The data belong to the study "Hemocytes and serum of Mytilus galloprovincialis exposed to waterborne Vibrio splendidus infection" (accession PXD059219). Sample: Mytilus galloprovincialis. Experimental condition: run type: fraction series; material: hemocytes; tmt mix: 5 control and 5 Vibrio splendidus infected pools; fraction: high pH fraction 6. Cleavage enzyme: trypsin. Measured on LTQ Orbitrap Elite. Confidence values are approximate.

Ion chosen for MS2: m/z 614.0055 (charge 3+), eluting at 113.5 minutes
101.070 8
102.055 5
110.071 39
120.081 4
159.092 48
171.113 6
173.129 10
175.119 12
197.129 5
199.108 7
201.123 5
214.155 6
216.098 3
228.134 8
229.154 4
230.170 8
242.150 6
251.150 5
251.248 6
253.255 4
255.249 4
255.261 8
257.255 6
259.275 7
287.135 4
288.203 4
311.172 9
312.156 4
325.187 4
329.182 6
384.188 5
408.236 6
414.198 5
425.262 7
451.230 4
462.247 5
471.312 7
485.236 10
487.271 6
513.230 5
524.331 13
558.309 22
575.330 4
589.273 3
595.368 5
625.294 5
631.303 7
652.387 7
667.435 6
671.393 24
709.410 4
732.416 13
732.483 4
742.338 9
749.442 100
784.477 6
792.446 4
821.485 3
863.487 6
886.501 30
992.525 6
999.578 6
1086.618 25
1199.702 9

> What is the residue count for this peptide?
14 amino acid residues.

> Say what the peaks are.
y1 +R (175.119); y4 +IHV (524.331); y5 +A (595.368); y6 +N (709.410); b2 +[TMT6plex]-EQ (487.271); b3 +A (558.309); b4 +L (671.393); b5 +I (784.477); y7-CH4SO (792.446); y8-CH4SO (863.487); y9-CH4SO (992.525); imm(Q) (101.070); imm(E) (102.055); imm(H) (110.071); cleaved tag (230.170)

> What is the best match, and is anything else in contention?
1. [TMT6plex]-EQALIEAM[Oxidation]NAIHVR - 0.99

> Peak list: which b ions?
b2, b3, b4 and b5.